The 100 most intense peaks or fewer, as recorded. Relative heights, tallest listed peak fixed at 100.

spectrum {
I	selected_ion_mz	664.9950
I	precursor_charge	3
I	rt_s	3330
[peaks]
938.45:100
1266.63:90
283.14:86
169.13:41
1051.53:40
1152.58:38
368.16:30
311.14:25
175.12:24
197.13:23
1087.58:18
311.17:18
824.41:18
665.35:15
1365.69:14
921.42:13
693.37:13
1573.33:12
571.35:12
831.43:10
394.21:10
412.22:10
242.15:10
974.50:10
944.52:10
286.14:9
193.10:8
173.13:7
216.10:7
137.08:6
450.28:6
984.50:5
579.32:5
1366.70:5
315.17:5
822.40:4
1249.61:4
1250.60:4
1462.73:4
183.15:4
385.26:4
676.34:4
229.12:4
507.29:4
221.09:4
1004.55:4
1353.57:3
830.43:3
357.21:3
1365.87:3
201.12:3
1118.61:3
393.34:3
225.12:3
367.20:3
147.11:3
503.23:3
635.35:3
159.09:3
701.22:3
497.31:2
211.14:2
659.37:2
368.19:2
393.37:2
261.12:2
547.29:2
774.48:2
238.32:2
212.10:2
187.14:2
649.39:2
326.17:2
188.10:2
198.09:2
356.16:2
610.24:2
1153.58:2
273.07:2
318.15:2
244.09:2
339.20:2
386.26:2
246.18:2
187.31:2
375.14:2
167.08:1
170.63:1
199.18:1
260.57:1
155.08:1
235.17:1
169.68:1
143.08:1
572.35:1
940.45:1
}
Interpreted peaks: 175.12: y1 +R; 450.28: y3 +FK; 579.32: y4 +E; 693.37: y5 +N; 824.41: y6 +M; 938.45: y7 +N; 1051.53: y8 +I; 1152.58: y9 +T; 1266.63: y10 +N; 1365.69: y11 +V; 1462.73: y12 +P; 311.14: b2 +FY; 368.16: b3 +G; 676.34: y5-NH3; 921.42: y7-NH3; 1249.61: y10-NH3; 283.14: a2; 169.13: PV-CO internal; 188.10: NT-CO internal; 193.10: YG-CO internal; 197.13: PV internal; 198.09: NT-H2O internal; 216.10: NT internal; 221.09: YG internal; 244.09: NE internal; 261.12: YP internal; 311.17: PVN internal; 315.17: VNT internal; 318.15: GYP internal; 375.14: MNE internal; 412.22: PVNT internal; 1153.58: y9 M+1; 1250.60: y10-NH3 M+1; 1366.70: y11 M+1
Proposed peptide: FYGYPVNTINMNEFKR - 99%
PTMs: none | Precursor mass error: +3.4 ppm | Cleavages seen: 13 of 15 | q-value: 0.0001 | From protein: Putative thioredoxin-like protein (G4VMK4) | Species: Schistosoma mansoni | Observed mass: 1991.963 Da | Order not fixed by the main ion series: F1-Y2, F14-K15

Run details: The biological source of the sample is Schistosoma mansoni. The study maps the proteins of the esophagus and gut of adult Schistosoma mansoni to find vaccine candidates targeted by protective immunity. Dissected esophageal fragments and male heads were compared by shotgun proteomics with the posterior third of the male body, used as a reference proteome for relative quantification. Experimental condition: material: esophageal fragment; time: adult, 45 days after mouse infection. Proteolysis was carried out with trypsin.